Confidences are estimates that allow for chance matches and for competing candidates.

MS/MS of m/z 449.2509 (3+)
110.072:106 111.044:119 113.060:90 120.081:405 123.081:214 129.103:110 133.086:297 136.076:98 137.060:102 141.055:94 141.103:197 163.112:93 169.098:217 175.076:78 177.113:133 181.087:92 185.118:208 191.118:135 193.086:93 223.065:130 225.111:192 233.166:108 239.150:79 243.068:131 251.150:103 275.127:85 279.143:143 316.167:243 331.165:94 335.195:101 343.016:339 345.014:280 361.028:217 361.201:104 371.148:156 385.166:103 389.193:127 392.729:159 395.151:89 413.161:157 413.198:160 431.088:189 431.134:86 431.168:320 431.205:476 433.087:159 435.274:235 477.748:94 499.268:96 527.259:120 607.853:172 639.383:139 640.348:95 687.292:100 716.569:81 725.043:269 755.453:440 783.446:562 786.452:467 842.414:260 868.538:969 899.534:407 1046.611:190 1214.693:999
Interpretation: MPAFIFEHIIK (95%)
Calculated mass: 1344.7264 Da
Precursor mass error: +3.3 ppm
Share of listed intensity explained: 26%
Bonds covered: 5 of 10
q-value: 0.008
Species: Homo sapiens
Residues whose order the peaks leave open: P2-A3, E7-K11
Assigned peaks: imm(H) 110.072, imm(F) 120.081, y1-H2O 129.103, int(PAF) 316.167, int(IFEH) 527.259, y10^2 607.853, y5 639.383, y6 786.452, y7 899.534, y8 1046.611, y10 1214.693

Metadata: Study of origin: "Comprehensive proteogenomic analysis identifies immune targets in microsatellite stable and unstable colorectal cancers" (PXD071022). Biological source: Homo sapiens. Recorded for this sample: material: primary tumor tissue (colon); clinical group: colorectal adenocarcinoma; extract: HLA class I peptides (W6/32 immunoprecipitation). Protease: none. Acquisition instrument: Orbitrap Ascend.